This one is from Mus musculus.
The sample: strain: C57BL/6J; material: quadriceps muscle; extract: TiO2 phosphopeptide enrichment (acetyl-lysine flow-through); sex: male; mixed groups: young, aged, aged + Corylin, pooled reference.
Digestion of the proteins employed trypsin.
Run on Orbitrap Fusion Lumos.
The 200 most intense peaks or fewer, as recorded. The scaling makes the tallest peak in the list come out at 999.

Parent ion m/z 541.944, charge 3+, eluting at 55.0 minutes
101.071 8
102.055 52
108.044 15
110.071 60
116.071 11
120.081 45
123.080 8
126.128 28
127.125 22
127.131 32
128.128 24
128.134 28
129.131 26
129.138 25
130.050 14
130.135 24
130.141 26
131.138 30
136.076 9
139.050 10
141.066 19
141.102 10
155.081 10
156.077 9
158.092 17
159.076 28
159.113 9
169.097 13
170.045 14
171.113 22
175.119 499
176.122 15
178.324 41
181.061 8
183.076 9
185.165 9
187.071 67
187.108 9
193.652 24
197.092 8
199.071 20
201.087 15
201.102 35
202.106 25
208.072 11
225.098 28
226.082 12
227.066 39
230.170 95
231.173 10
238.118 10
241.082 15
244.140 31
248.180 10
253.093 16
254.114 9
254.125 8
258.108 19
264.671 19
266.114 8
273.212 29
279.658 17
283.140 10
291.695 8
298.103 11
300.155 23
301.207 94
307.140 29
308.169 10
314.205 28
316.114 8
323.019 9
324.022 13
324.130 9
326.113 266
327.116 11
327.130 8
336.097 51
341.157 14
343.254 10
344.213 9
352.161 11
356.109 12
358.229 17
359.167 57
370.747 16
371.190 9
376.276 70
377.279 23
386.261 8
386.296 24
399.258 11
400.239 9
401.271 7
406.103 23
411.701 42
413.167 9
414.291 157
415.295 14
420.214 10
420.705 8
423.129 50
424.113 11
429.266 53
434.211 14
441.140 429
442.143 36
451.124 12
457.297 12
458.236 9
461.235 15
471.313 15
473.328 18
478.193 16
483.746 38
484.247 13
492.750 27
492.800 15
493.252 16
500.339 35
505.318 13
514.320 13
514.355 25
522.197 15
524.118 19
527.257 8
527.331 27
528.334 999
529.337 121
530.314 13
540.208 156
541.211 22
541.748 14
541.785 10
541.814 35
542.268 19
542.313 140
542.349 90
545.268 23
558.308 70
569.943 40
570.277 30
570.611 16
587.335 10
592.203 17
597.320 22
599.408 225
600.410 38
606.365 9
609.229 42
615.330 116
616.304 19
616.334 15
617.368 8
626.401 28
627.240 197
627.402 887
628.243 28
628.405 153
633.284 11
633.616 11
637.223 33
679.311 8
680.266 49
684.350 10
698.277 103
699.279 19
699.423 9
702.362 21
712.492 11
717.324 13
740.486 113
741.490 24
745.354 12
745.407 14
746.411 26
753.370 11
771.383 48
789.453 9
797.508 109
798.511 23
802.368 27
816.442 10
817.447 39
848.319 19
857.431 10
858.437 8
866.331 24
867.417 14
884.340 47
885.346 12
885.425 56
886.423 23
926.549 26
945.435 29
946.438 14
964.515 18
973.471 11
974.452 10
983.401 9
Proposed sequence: (tmt)-AINVLGEASVDC(triox)R 90%
Modified residues: a TMT 6/10/11-plex tag on the N-terminus and trioxidation on C12
Share of listed intensity explained: 67%
Bond coverage: 12 of 12
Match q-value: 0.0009
Protein match: Myosin-binding protein H (Mybph, P70402)
Position in protein: 462-474
Neutral mass: 1622.810 Da
Fragment matches:
- 175.119: y1
- 326.113: y2
- 441.140: y3
- 540.208: y4
- 627.240: y5
- 698.277: y6
- 884.340: y8
- 301.207: b1
- 414.291: b2
- 528.334: b3
- 627.402: b4
- 740.486: b5
- 797.508: b6
- 926.549: b7
- 158.092: y1-NH3
- 423.129: y3-H2O
- 424.113: y3-NH3
- 522.197: y4-H2O
- 609.229: y5-H2O
- 680.266: y6-H2O
- 866.331: y8-H2O
- 273.212: a1
- 386.296: a2
- 500.339: a3
- 599.408: a4
- 712.492: a5
- 141.066: int AS-H2O
- 159.076: int AS
- 159.113: int SV-CO
- 169.097: int SV-H2O
- 171.113: int LG
- 183.076: int EA-H2O
- 187.071: int GE
- 187.108: int SV
- 201.087: int EA
- 258.108: int GEA
- 300.155: int LGE
- 371.190: int LGEA
- 102.055: Imm-E
- 230.170: intact tag
- 126.128: reporter ion
- 127.125: reporter ion
- 127.131: reporter ion
- 128.128: reporter ion
- 128.134: reporter ion
- 129.131: reporter ion
- 129.138: reporter ion
- 130.135: reporter ion
- 130.141: reporter ion
- 131.138: reporter ion
- 176.122: y1 M+1
- 231.173: intact tag M+1
- 327.116: y2 M+1
- 415.295: b2 M+1
- 442.143: y3 M+1
- 529.337: b3 M+1
- 541.211: y4 M+1
- 600.410: a4 M+1
- 628.243: y5 M+1
- 628.405: b4 M+1
- 699.279: y6 M+1
- 741.490: b5 M+1
- 798.511: b6 M+1
- 885.346: y8 M+1